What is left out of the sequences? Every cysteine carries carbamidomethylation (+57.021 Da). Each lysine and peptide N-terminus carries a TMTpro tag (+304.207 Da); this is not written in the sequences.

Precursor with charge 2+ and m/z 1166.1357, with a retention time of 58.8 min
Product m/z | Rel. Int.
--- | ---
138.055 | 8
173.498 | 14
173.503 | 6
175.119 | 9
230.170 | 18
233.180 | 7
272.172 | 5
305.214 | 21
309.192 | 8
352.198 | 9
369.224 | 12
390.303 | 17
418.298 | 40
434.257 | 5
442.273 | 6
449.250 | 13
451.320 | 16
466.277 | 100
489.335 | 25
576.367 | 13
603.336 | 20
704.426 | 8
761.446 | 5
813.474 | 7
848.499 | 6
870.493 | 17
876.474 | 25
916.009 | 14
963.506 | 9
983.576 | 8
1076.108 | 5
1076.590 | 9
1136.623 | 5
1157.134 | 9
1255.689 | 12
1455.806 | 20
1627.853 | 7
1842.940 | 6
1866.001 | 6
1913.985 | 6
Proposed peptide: LASQGDSIGSQLGPIHPPPR
Estimated confidence: firm
Could also be: nothing close
Modified residues: only the fixed ones
Elemental formula: C96[13C]7H168N28[15N]2O31
Calculated monoisotopic mass: 2330.2667 Da
Precursor mass error: -4.2 ppm
Bond coverage: 16 of 19
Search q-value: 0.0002
Protein match: Far upstream element-binding protein 2 (Khsrp, Q99PF5)
Precursor neutral mass: 2330.257 Da
Fragment matches: 175.12 (y1) | 272.17 (y2) | 369.22 (y3) | 466.28 (y4) | 603.34 (y5) | 813.47 (y7) | 870.49 (y8) | 983.58 (y9) | 1255.69 (y12) | 1455.81 (y14) | 1627.85 (y16) | 1842.94 (y18) | 1913.99 (y19) | 418.30 (b1) | 489.34 (b2) | 576.37 (b3) | 704.43 (b4) | 761.45 (b5) | 876.47 (b6) | 963.51 (b7) | 1076.59 (b8) | 1866.00 (b16) | 352.20 (y3-NH3) | 449.25 (y4-NH3) | 390.30 (a1) | 1157.13 (precursor-H2O^2) | 305.21 (cleaved tag)

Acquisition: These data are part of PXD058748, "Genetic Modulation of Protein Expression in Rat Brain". Organism: Rattus norvegicus. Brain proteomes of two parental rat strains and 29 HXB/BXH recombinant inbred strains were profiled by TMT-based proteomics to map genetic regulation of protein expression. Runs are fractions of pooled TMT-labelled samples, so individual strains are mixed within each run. Sample details: material: whole brain. Digestion: trypsin. Recorded with HCD fragmentation (instrument: Orbitrap Fusion).